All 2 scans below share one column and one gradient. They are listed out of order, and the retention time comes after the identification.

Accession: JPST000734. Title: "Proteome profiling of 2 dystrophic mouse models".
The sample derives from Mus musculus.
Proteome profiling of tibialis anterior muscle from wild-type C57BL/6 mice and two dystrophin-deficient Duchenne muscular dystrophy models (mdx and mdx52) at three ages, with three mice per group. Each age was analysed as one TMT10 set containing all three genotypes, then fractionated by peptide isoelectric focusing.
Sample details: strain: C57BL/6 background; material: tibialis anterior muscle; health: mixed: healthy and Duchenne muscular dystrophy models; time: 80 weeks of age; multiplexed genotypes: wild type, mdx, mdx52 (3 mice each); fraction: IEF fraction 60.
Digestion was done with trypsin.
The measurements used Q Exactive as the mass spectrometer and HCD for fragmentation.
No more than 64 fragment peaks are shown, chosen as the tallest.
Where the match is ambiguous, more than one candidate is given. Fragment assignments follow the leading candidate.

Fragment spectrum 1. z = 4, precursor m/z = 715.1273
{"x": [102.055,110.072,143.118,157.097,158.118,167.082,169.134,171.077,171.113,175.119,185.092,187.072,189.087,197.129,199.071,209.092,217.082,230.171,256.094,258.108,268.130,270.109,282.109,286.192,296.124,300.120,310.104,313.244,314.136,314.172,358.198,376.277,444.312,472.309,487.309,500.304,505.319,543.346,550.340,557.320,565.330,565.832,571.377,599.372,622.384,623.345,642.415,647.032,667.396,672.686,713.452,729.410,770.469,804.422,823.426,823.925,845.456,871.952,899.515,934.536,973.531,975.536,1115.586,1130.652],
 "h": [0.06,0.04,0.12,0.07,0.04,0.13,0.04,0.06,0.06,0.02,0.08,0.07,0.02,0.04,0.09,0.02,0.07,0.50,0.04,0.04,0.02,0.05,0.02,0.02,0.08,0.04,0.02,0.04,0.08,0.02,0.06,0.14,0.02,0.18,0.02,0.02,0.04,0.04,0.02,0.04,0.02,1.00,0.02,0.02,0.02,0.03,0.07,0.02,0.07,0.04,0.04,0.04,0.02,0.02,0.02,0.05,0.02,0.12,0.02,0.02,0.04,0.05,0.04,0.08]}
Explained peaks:
y1 +K(tmt): 376.277
y2 +E: 505.319
y5 +LC(cam)R: 934.536
y7 +PV: 1130.652
y7++: 565.832
y8++ +D: 623.345
y12++: 823.426
y13++ +P: 871.952
b2 +AV: 171.113
b4 +NK(tmt): 642.415
b5 +A: 713.452
b6 +G: 770.469
b7 +E: 899.515
b9 +SE: 1115.586
y2-H2O: 487.309
y4-NH3: 804.422
y7-NH3++: 557.320
b3-NH3: 268.130
a2: 143.118
int. PS-CO: 157.097
int. PS-H2O: 167.082
int. PV-CO: 169.134
int. PS: 185.092
int. GE: 187.072
int. ES-CO: 189.087
int. PV: 197.129
int. ES-H2O: 199.071
int. ES: 217.082
int. AGE: 258.108
int. PSD-H2O: 282.109
int. SEP-H2O: 296.124
int. PSD: 300.120
int. SEP: 314.136
int. NK(tmt)-CO: 444.312
int. NK(tmt): 472.309
int. NK(tmt)A: 543.346
int. VNK(tmt): 571.377
imm. E: 102.055
tag ion: 230.171
Best candidate: AVNK(tmt)AGESEPSEPSDPVLC(cam)REK(tmt), very strong, 99%
tR = 26.6 min

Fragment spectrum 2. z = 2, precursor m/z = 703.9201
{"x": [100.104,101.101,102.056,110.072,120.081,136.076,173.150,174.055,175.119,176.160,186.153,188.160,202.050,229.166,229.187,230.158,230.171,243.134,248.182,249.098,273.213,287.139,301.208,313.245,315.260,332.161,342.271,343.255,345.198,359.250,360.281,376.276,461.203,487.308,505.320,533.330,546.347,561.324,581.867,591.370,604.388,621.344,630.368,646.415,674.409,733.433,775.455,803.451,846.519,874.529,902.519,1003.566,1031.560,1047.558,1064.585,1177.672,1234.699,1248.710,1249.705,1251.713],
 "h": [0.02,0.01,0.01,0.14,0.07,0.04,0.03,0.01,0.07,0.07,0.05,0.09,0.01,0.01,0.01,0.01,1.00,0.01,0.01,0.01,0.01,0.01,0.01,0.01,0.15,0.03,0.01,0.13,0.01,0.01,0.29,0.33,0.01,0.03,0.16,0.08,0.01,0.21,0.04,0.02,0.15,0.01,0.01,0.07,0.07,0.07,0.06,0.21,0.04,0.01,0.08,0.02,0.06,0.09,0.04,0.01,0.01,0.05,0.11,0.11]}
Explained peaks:
y1 +K(tmt): 376.276
y2 +E: 505.320
y3 +V: 604.388
y4 +E: 733.433
y5 +L: 846.519
y6 +W(diox): 1064.585
b1 +(tmt)-L: 343.255
b2 +W(diox): 561.324
b3 +L: 674.409
b4 +E: 803.451
b5 +V: 902.519
b6 +E: 1031.560
y1-NH3: 359.250
y2-H2O: 487.308
y6-NH3: 1047.558
a1: 315.260
a2: 533.330
a3: 646.415
a4: 775.455
a5: 874.529
a6: 1003.566
int. LE: 243.134
int. W(diox)L: 332.161
int. W(diox)LE: 461.203
imm. E: 102.056
tag ion: 230.171
Best candidate: (tmt)-LW(diox)LEVEK(tmt), strong, 90%
tR = 49.7 min